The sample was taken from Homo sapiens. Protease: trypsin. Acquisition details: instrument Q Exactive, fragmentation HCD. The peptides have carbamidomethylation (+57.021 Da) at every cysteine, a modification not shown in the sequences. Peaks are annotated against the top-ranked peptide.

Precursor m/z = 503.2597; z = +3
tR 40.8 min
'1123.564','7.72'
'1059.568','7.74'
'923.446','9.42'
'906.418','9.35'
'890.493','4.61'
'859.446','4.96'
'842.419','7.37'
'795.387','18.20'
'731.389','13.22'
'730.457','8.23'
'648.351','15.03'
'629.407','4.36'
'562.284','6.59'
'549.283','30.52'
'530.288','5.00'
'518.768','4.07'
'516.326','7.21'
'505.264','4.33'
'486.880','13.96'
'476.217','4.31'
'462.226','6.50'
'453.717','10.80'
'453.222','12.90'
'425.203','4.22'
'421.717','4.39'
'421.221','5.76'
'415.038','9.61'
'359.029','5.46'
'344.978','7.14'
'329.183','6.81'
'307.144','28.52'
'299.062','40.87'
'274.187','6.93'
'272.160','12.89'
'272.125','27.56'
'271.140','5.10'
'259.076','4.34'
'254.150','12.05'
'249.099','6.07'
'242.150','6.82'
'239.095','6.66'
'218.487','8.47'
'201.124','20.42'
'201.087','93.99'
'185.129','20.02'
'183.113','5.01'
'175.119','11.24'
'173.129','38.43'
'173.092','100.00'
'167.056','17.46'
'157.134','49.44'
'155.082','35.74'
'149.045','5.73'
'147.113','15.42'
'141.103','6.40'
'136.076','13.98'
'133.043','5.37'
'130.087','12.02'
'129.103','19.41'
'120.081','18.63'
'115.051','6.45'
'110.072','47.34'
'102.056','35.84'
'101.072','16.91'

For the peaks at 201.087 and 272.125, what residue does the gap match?
The difference is 71.038, which corresponds to alanine (A), residue mass 71.037.

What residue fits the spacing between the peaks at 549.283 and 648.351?
The residue matching the gap of 99.068 is valine (V), residue mass 99.068.

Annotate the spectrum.
y1 +K	147.113
y2 +C	307.144
y3 +K[GG]	549.283
y4 +V	648.351
y5 +M[Oxidation]	795.387
y6 +Q	923.446
y6 2+	462.226
y7 2+ +L	518.768
y8 +S	1123.564
y8 2+	562.284
b2 +AE	201.087
b3 +A	272.125
y1-H2O	129.103
y1-NH3	130.087
y5-CH4SO	731.389
y6-CH4SO	859.446
y6-NH3	906.418
y6-NH3 2+	453.717
y8-CH4SO	1059.568
y8-CH4SO 2+	530.288
a2	173.092
internal AIS-H2O	254.150
internal AIS	272.160
internal SLQ	329.183
internal SLQM[Oxidation]	476.217
immonium Q	101.072
immonium E	102.056
immonium C(cam)	133.043

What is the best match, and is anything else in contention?
AEAISLQM[Oxidation]VK[GG]CK
Confidence: 0.99